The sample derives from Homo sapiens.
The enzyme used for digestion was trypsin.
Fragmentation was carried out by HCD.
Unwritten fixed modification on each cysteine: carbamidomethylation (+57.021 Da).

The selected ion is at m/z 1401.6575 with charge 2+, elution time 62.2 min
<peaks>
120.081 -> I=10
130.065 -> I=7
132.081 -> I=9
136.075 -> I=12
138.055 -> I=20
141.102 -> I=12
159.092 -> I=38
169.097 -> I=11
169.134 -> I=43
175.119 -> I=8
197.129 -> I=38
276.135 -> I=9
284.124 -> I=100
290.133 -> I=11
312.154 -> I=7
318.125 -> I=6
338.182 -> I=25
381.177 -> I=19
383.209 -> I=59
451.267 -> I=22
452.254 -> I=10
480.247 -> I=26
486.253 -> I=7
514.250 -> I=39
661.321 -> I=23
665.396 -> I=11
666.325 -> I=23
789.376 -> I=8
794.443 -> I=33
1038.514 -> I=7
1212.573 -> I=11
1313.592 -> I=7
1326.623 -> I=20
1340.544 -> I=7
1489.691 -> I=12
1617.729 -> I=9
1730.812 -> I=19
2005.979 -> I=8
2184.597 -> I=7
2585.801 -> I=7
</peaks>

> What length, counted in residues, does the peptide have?
Length: 23 residues.

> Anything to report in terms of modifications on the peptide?
No, none.

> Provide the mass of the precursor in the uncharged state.
First m/z − 1.00728, then × 2: 2801.300 Da.

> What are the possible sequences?
PADPVWMFQIQYNSSEDETLIYR
Conf.: confident

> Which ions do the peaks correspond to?
120.081 → immonium F
136.075 → immonium Y
141.102 → a(2)
159.092 → immonium W
169.097 → b(2)
169.134 → PV-CO internal
175.119 → y(1)
197.129 → PV internal
276.135 → FQ internal
284.124 → b(3)
290.133 → WM-CO internal
312.154 → DPV internal
318.125 → WM internal
338.182 → y(2)
381.177 → b(4)
383.209 → PVW internal
451.267 → y(3)
452.254 → a(5)
480.247 → b(5)
514.250 → PVWM internal
661.321 → PVWMF internal
665.396 → y(5)
666.325 → b(6)
789.376 → PVWMFQ internal
794.443 → y(6)
1038.514 → y(8)
1212.573 → y(10)
1326.623 → y(11)
1489.691 → y(12)
1617.729 → y(13)
1730.812 → y(14)
2005.979 → y(16)

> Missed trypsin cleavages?
No.

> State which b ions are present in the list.
b2, b3, b4, b5 and b6.

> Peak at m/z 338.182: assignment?
m/z 338.182: y(2), the last 2 residues (YR), charge 1+.